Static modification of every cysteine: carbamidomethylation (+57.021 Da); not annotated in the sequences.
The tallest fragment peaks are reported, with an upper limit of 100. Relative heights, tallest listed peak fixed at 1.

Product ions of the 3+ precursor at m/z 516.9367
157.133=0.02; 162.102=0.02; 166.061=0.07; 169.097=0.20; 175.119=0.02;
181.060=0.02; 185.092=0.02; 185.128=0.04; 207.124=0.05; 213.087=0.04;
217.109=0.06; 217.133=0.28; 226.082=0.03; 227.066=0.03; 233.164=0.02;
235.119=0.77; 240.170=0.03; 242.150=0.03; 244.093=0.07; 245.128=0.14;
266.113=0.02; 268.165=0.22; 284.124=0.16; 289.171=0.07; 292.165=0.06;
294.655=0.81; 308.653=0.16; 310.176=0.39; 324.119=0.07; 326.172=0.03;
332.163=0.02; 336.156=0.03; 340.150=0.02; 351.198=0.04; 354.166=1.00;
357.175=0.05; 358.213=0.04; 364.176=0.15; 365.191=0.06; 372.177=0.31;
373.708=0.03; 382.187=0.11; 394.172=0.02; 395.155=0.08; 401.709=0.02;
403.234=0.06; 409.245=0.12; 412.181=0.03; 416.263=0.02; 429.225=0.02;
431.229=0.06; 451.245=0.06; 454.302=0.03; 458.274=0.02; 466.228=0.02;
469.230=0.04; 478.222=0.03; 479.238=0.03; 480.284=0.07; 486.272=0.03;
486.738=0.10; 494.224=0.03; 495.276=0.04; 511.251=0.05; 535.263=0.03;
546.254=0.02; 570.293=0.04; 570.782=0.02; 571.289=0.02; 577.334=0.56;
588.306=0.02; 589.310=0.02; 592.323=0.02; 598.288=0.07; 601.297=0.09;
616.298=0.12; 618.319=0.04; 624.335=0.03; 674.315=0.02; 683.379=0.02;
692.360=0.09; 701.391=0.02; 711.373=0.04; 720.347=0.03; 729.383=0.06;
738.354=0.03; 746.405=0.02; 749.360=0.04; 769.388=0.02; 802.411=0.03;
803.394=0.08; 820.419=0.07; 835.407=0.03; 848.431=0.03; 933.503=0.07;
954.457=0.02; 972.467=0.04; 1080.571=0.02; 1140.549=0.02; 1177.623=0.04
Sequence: HPHPFLQDPAVYK, confident, 99%
Modified residues: none
Theoretical neutral mass: 1547.7885 Da
Precursor error: -0.1 ppm
Share of listed intensity explained: 74%
Bonds covered: 10 of 12
Taxon: Ruegeria pomeroyi
Marked peaks: 310.18 y2, 409.25 y3, 480.28 y4, 577.33 y5, 289.17 y5(2+), 692.36 y6, 820.42 y7, 933.50 y8, 1080.57 y9, 1177.62 y10, 589.31 y10(2+), 235.12 b2, 372.18 b3, 469.23 b4, 616.30 b5, 308.65 b5(2+), 729.38 b6, 365.19 b6(2+), 429.23 b7(2+), 972.47 b8, 486.74 b8(2+), 535.26 b9(2+), 1140.55 b10, 570.78 b10(2+), 292.17 y2-H2O, 802.41 y7-H2O, 803.39 y7-NH3, 401.71 y7-H2O(2+), 217.11 b2-H2O, 354.17 b3-H2O, 598.29 b5-H2O, 711.37 b6-H2O, 954.46 b8-H2O, 478.22 b8-NH3(2+), 207.12 a2, 588.31 a5, 701.39 a6, 169.10 internal PA, 185.09 internal DP-CO, 213.09 internal DP, 217.13 internal PF-CO, 242.15 internal LQ, 244.09 internal QD, 245.13 internal PF, 268.17 internal PAV, 284.12 internal DPA, 357.18 internal LQD, 358.21 internal PFL, 382.19 internal HPF, 412.18 internal QDPA, 431.23 internal PAVY, 479.24 internal PHPF, 486.27 internal PFLQ, 592.32 internal PHPFL, 601.30 internal PFLQD, 571.29 b10(2+) iso1

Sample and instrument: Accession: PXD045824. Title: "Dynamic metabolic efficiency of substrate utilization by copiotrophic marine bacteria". The study covers Alteromonas macleodii and Ruegeria pomeroyi DSS-3. Recorded for this sample: strain: DSS-3; material: cells; medium: glucose + acetate. Cleaved with trypsin. Acquired on Orbitrap Fusion.